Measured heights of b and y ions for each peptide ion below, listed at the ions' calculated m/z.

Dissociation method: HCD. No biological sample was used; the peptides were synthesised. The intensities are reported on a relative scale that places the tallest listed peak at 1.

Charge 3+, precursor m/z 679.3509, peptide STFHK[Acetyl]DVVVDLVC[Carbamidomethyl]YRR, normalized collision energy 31
1170.579[0.08] b10
981.493[0.02] y7
956.484[0.06] b8
931.467[0.05] b15²⁺
924.483[0.30] y14²⁺
866.466[0.06] y6
857.415[0.09] b7
850.949[0.60] y13²⁺
782.419[1.00] y12²⁺
758.347[0.06] b6
753.382[0.02] y5
697.366[0.56] y11²⁺
654.314[0.02] y4
643.320[0.06] b5
639.853[0.29] y10²⁺
590.319[0.09] y9²⁺
585.793[0.02] b10²⁺
540.785[0.04] y8²⁺
491.250[0.04] y7²⁺
478.745[0.01] b8²⁺
473.214[0.09] b4
433.737[0.55] y6²⁺
377.195[0.02] y5²⁺
189.087[0.03] b2
175.119[0.11] y1

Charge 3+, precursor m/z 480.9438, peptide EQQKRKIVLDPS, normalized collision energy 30
670.363[0.01] b5
668.391[0.02] b11²⁺
619.864[1.00] b10²⁺
562.351[0.20] b9²⁺
505.809[0.11] b8²⁺
456.275[0.02] b7²⁺
431.214[0.09] y4
399.733[0.02] b6²⁺
318.130[0.03] y3
258.108[0.03] b2
203.103[0.69] y2
106.050[0.01] y1

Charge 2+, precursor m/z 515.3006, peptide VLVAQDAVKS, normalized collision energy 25
930.525[0.05] y9
817.441[0.52] y8
796.456[0.03] b8
718.373[0.25] y7
697.388[0.03] b7
647.336[0.06] y6
519.277[0.04] y5
465.766[0.04] y9²⁺
409.224[0.12] y8²⁺
404.250[0.02] y4
383.265[0.03] b4
333.213[0.02] y3
324.172[0.01] y6²⁺
312.228[0.14] b3
234.145[0.16] y2
213.160[1.00] b2

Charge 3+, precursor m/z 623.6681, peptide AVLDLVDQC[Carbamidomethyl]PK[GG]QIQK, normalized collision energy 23
1258.621[0.04] y9
1143.594[0.05] y8
1015.535[0.06] y7
855.505[0.14] y6
849.946[1.00] y13²⁺
793.404[0.40] y12²⁺
735.890[0.19] y11²⁺
679.348[0.18] y10²⁺
629.814[0.11] y9²⁺
572.301[0.05] y8²⁺
516.314[0.03] y4
512.308[0.03] b5
508.271[0.02] y7²⁺
428.256[0.06] y6²⁺
399.224[0.06] b4
388.255[0.03] y3
284.197[0.06] b3
275.171[0.03] y2
171.113[0.30] b2
147.113[0.06] y1

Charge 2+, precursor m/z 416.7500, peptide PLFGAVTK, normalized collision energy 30
735.440[0.53] y7
622.356[1.00] y6
585.340[0.04] b6
486.271[0.09] b5
475.287[0.25] y5
418.266[0.03] y4
415.234[0.03] b4
358.213[0.03] b3
347.229[0.07] y3
248.160[0.34] y2
211.144[0.35] b2
147.113[0.13] y1

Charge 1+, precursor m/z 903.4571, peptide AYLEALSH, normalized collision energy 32
748.388[0.11] b7
669.357[0.19] y6
661.356[0.17] b6
556.273[0.16] y5
548.271[0.57] b5
477.234[0.38] b4
427.230[0.42] y4
356.193[0.47] y3
348.192[0.33] b3
243.109[1.00] y2
235.108[0.36] b2
156.077[0.73] y1

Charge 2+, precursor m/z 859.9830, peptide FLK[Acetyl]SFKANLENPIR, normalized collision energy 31
1458.806[0.24] y12
1334.710[0.06] b11
1288.701[0.99] y11
1220.667[0.05] b10
1201.669[0.48] y10
1091.625[0.02] b9
1054.600[0.63] y9
978.541[0.04] b8
926.505[1.00] y8
864.498[0.10] b7
855.468[0.40] y7
786.449[0.28] y13²⁺
741.425[0.18] y6
729.907[0.84] y12²⁺
665.366[0.03] b5
644.854[0.11] y11²⁺
628.341[0.15] y5
601.338[0.06] y10²⁺
527.804[0.07] y9²⁺
518.297[0.11] b4
499.299[0.32] y4
431.265[0.57] b3
385.256[0.21] y3
261.160[0.13] b2
175.119[0.19] y1

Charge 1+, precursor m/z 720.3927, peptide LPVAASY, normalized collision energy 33
607.309[0.58] y6
539.319[0.19] b6
452.287[0.44] b5
411.187[0.07] y4
381.250[0.95] b4
340.150[0.08] y3
310.213[0.63] b3
269.113[0.37] y2
211.144[1.00] b2
182.081[0.22] y1

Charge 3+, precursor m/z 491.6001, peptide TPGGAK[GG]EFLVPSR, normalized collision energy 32
1015.521[0.06] b9
902.437[0.06] b8
847.467[0.09] y7
755.368[0.08] b7
718.425[0.19] y6
686.373[0.04] y12²⁺
626.326[0.03] b6
580.825[0.02] y9²⁺
571.356[0.37] y5
545.306[0.01] y8²⁺
458.272[0.53] y4
451.722[0.03] b8²⁺
384.188[0.03] b5
378.188[0.01] b7²⁺
359.204[1.00] y3
313.666[0.02] b6²⁺
313.151[0.01] b4
262.151[0.03] y2
229.640[0.01] y4²⁺
199.108[0.07] b2
180.106[0.11] y3²⁺
175.119[0.13] y1

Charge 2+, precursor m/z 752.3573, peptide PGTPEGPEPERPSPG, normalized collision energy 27
1406.655[0.03] y14
1248.585[0.43] y12
1151.533[0.09] y11
1147.538[0.04] b11
1022.490[0.50] y10
965.469[0.29] y9
868.416[0.04] y8
765.341[0.07] b8
739.373[0.39] y7
675.320[0.21] y13²⁺
666.315[0.36] b13²⁺
642.321[0.02] y6
624.796[1.00] y12²⁺
574.273[0.02] b11²⁺
539.246[0.09] b6
513.278[0.08] y5
511.749[0.06] y10²⁺
483.238[0.07] y9²⁺
482.225[0.16] b5
357.177[0.07] y4
256.129[0.41] b3
173.092[0.15] y2
155.081[0.24] b2

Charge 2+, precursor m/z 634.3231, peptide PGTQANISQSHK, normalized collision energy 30
1170.586[0.29] y11
1012.517[0.30] y9
884.458[1.00] y8
813.421[0.77] y7
699.378[0.45] y6
682.352[0.17] b7
586.294[0.91] y5
585.797[0.16] y11²⁺
569.268[0.13] b6
561.270[0.12] b11²⁺
557.286[0.32] y10²⁺
455.225[0.12] b5
384.188[0.36] b4
371.204[0.16] y3
284.172[0.13] y2
256.129[0.39] b3
155.081[0.31] b2
147.113[0.08] y1

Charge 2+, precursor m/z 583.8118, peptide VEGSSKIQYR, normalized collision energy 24
1067.548[0.05] y9
992.505[0.03] b9
938.505[0.47] y8
881.484[0.05] y7
829.441[0.02] b8
794.452[0.14] y6
707.420[0.10] y5
701.383[0.07] b7
588.299[0.04] b6
579.325[0.20] y4
534.278[0.57] y9²⁺
469.756[1.00] y8²⁺
466.241[0.13] y3
460.204[0.01] b5
441.246[0.07] y7²⁺
373.172[0.04] b4
338.182[0.05] y2
286.140[0.05] b3
229.118[0.26] b2
175.119[0.05] y1

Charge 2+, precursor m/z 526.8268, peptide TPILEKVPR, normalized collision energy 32
951.599[0.05] y8
854.546[0.45] y7
781.482[0.03] b7
741.462[1.00] y6
682.413[0.03] b6
628.378[0.70] y5
554.318[0.06] b5
499.335[0.40] y4
476.303[0.94] y8²⁺
427.777[0.22] y7²⁺
425.276[0.11] b4
371.240[0.34] y3
312.192[0.32] b3
272.172[0.21] y2
199.108[0.28] b2
175.119[0.07] y1